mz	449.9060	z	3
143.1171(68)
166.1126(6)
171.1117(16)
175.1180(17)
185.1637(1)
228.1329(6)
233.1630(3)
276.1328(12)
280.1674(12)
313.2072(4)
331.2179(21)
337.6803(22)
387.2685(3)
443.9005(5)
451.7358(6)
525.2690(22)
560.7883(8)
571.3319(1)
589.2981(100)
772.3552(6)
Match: GLGAFLDDLDRR
Reliability: 0.99
Other contenders: none close
Mods: none; Monoisotopic mass: 1346.6943 Da; Error: +1.4 ppm; Explained intensity: 98%; Observed mass: 1346.696 Da; Order not fixed by the main ion series: G1-L2, L6-D7, L9-D10
Assigned peaks: [(143.1171, "a2"), (166.1126, "y2^2"), (171.1117, "b2"), (175.1180, "y1"), (228.1329, "b3"), (276.1328, "internal GAF"), (280.1674, "y4^2"), (313.2072, "y2-18"), (331.2179, "y2"), (337.6803, "y5^2"), (443.9005, "prec-18^3"), (451.7358, "y7^2"), (525.2690, "y8^2"), (560.7883, "y9^2"), (589.2981, "y10^2"), (772.3552, "y6-17")]

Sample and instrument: Dental calculus demineralised and proteins extracted by SP3 modified for calculus, trypsin digestion; nanoLC on C18 HSS T3 column, Q Exactive or Q Exactive HF, data-dependent top-12 HCD. Conditions of this sample: organism: Homo sapiens; material: dental calculus (archaeological); extract: SP3 protein extraction, trypsin digest. Proteolysis was carried out with trypsin.